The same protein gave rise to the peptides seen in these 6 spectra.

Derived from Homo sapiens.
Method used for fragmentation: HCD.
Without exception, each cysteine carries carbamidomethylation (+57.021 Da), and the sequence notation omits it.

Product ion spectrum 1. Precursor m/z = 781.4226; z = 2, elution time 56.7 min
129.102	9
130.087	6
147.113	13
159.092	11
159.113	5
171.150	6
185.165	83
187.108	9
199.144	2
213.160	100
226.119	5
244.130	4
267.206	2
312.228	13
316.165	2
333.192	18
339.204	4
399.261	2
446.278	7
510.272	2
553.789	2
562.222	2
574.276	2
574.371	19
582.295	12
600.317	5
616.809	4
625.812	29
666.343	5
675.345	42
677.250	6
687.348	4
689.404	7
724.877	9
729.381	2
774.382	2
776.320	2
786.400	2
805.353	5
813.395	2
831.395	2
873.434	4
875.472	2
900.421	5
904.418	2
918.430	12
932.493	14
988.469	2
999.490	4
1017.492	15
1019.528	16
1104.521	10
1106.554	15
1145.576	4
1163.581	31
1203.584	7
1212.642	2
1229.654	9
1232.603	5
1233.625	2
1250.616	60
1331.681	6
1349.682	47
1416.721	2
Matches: {"IVVSGSSGWDKLWK": 0.99}
Annotation: y1 = 147.113, y2 = 333.192, y3 = 446.278, y4 = 574.371, y5 = 689.404, y6 = 875.472, y7 = 932.493, y8 = 1019.528, y8++ = 510.272, y9 = 1106.554, y9++ = 553.789, y10 = 1163.581, y10++ = 582.295, y11 = 1250.616, y11++ = 625.812, y12 = 1349.682, y12++ = 675.345, y13++ = 724.877, b2 = 213.160, b3 = 312.228, b4 = 399.261, b9 = 873.434, b10 = 988.469, b12 = 1229.654, y1-H2O = 129.102, y1-NH3 = 130.087, y2-NH3 = 316.165, y10-H2O = 1145.576, y11-H2O = 1232.603, y11-H2O++ = 616.809, y12-H2O = 1331.681, y12-H2O++ = 666.343, b12-NH3 = 1212.642, a2 = 185.165, internal-VS-CO = 159.113, internal-VV-CO = 171.150, internal-VS = 187.108, internal-VV = 199.144, internal-DK = 244.130, imm(W) = 159.092

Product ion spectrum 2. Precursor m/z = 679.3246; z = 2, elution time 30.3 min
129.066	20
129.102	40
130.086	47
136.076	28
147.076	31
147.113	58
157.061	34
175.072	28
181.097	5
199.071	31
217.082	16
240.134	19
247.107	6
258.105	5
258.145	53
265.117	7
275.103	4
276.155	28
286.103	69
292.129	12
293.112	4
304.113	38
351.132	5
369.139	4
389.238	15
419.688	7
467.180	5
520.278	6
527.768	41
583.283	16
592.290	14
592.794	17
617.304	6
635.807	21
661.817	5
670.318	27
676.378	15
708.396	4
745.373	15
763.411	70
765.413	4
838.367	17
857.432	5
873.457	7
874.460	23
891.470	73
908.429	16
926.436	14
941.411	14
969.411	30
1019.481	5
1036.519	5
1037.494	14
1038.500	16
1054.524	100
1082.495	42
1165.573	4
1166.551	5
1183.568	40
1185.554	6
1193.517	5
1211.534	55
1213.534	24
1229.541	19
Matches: {"SSEYQSRMLEK": 0.99}
Annotation: y1 = 147.113, y2 = 276.155, y3 = 389.238, y4 = 520.278, y5 = 676.378, y6 = 763.411, y7 = 891.470, y8 = 1054.524, y8++ = 527.768, y9 = 1183.568, y9++ = 592.290, y10++ = 635.807, b2 = 175.072, b3 = 304.113, b4 = 467.180, b7 = 838.367, b7++ = 419.688, b8 = 969.411, b9 = 1082.495, b10 = 1211.534, y1-H2O = 129.102, y1-NH3 = 130.086, y2-H2O = 258.145, y7-H2O = 873.457, y8-H2O = 1036.519, y8-NH3 = 1037.494, y9-H2O = 1165.573, y9-NH3 = 1166.551, y9-H2O++ = 583.283, b2-H2O = 157.061, b3-H2O = 286.103, b10-H2O = 1193.517, a2 = 147.076, a8 = 941.411, prec-H2O++ = 670.318, internal-SE-H2O = 199.071, internal-SE = 217.082, internal-EY-CO = 265.117, internal-EY-H2O = 275.103, internal-YQ = 292.129, internal-EY = 293.112, imm(Y) = 136.076, y9++ isotope = 592.794, y8-NH3 isotope = 1038.500

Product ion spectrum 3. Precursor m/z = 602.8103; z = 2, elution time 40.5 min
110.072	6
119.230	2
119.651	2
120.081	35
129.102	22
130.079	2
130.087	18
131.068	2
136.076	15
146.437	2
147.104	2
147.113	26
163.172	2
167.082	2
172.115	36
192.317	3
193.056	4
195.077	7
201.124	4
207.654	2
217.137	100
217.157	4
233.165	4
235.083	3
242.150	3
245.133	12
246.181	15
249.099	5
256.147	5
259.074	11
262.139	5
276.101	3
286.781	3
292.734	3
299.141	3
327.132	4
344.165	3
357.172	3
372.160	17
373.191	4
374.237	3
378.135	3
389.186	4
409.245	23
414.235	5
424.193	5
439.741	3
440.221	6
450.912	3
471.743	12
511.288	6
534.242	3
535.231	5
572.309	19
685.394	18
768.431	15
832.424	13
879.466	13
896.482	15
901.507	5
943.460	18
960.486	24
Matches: {"MIQM(ox)LYYVK": 0.99}
Annotation: y1 = 147.113, y2 = 246.181, y3 = 409.245, y4 = 572.309, y5 = 685.394, y6 = 832.424, y7 = 960.486, b2 = 245.133, b3 = 373.191, y1-H2O = 129.102, y1-NH3 = 130.087, y6-CH4SO = 768.431, y7-NH3 = 943.460, a2 = 217.137, internal-IQ = 242.150, internal-QM(ox) = 276.101, internal-YY-CO = 299.141, internal-YY = 327.132, internal-IQM(ox) = 389.186, internal-M(ox)LY = 424.193, internal-LYY = 440.221, imm(Y) = 136.076

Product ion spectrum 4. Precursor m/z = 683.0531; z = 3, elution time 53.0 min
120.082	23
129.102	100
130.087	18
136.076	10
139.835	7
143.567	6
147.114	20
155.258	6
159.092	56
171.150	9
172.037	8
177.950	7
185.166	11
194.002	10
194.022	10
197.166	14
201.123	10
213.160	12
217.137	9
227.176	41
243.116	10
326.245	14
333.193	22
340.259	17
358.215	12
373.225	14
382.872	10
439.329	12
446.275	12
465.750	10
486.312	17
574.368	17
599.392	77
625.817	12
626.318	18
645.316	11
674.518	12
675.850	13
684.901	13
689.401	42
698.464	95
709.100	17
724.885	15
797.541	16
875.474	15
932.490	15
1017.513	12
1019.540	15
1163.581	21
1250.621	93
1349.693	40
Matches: {"KMLIIVVSGSSGWDKLWK": 0.99}
Annotation: y1 = 147.114, y2 = 333.193, y3 = 446.275, y4 = 574.368, y5 = 689.401, y6 = 875.474, y7 = 932.490, y8 = 1019.540, y10 = 1163.581, y11 = 1250.621, y11++ = 625.817, y12 = 1349.693, y13++ = 724.885, b3 = 373.225, b4 = 486.312, b5 = 599.392, b6 = 698.464, b7 = 797.541, y1-H2O = 129.102, y1-NH3 = 130.087, b2-NH3 = 243.116, internal-IV-CO = 185.166, internal-IV = 213.160, internal-LI = 227.176, internal-IIV = 326.245, internal-LII = 340.259, internal-MLI = 358.215, internal-LIIV = 439.329, imm(W) = 159.092, y11++ isotope = 626.318

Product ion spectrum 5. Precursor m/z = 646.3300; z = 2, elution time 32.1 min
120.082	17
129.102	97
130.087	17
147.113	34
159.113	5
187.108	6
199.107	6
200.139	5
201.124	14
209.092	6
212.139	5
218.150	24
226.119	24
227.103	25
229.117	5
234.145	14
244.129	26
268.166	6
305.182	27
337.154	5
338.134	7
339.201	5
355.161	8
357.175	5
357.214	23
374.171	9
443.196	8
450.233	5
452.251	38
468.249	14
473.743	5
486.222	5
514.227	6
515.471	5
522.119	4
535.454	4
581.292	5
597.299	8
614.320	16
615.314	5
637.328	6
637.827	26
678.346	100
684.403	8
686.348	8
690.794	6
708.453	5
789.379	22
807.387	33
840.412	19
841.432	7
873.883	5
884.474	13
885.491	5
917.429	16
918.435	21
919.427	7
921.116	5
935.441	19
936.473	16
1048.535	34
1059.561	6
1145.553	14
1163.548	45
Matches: {"KDLQEPEFSAK": 0.99}
Annotation: y1 = 147.113, y2 = 218.150, y3 = 305.182, y4 = 452.251, y5 = 581.292, y6 = 678.346, y7 = 807.387, y8 = 935.441, y9 = 1048.535, y10 = 1163.548, b2 = 244.129, b3 = 357.214, b5 = 614.320, b7 = 840.412, b10 = 1145.553, y1-H2O = 129.102, y1-NH3 = 130.087, y2-H2O = 200.139, y2-NH3 = 201.124, y7-H2O = 789.379, y8-H2O = 917.429, y8-NH3 = 918.435, b2-H2O = 226.119, b2-NH3 = 227.103, b3-H2O = 339.201, b4-NH3 = 468.249, prec-H2O++ = 637.328, prec-NH3++ = 637.827, internal-DL = 229.117, internal-QEP = 355.161, internal-DLQ = 357.175, internal-PEF = 374.171, internal-DLQE = 486.222, imm(F) = 120.082

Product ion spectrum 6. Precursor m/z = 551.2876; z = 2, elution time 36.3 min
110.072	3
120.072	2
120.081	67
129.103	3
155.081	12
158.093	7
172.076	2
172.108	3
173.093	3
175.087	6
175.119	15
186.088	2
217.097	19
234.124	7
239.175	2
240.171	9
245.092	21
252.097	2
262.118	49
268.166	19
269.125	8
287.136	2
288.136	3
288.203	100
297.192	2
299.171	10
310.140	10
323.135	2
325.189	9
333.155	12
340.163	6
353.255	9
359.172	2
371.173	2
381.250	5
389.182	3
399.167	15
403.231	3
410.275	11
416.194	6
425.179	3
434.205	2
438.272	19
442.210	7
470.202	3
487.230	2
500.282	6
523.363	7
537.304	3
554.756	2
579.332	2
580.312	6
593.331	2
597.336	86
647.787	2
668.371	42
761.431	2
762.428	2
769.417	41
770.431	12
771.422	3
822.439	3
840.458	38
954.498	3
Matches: {"FNATAPPDLR": 0.99}
Annotation: y1 = 175.119, y2 = 288.203, y3 = 403.231, y4 = 500.282, y5 = 597.336, y5++ = 299.171, y6 = 668.371, y7 = 769.417, y8 = 840.458, y9 = 954.498, b2 = 262.118, b3 = 333.155, b4 = 434.205, y1-NH3 = 158.093, y5-NH3 = 580.312, y8-H2O = 822.439, b2-NH3 = 245.092, b4-H2O = 416.194, b5-H2O = 487.230, a2 = 234.124, internal-AT-H2O = 155.081, internal-AT = 173.093, internal-NA = 186.088, internal-NAT-H2O = 269.125, internal-NAT = 287.136, internal-PPD = 310.140, imm(F) = 120.081

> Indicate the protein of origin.
Histamine N-methyltransferase (HNMT, P50135).

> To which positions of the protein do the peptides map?
SSEYQSRMLEK (120-130), MIQMLYYVK (141-149), KMLIIVVSGSSGWDKLWK (167-184), IVVSGSSGWDKLWK (171-184), FNATAPPDLR (250-259), KDLQEPEFSAK (264-274).

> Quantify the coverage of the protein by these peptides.
Of 292 residues, they cover 59 (20%).